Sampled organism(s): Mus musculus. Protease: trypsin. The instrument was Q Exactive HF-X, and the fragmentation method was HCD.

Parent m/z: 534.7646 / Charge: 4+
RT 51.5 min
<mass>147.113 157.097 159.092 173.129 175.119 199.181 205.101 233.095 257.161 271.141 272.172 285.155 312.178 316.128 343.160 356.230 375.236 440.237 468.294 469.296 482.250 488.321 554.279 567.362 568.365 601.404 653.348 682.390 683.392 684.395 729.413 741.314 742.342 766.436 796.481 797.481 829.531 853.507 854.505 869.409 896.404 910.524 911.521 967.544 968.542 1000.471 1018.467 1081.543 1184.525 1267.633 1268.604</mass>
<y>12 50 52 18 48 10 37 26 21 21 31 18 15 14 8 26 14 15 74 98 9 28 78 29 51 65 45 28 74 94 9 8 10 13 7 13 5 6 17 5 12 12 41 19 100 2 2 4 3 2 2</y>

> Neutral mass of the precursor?
Applying (m/z − 1.00728) × 4 yields 2135.029 Da.

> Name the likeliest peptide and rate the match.
GTGHADTTKWEWLVNQHR
Match confidence: confident
Alternatives: none close

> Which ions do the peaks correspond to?
immonium W 159.092
y1 175.119
y2 312.178
y3 440.237
y4 554.279
y5 653.348
b8 741.314
b13++ 742.342
y6 766.436
b9 869.409
y8 1081.543
b11 1184.525
y9 1267.633

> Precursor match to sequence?
We calculate m/z 534.7647, so the error is -0.2 ppm.

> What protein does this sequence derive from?
Splicing factor 3B subunit 5 (Sf3b5, Q923D4), residues 20 to 37.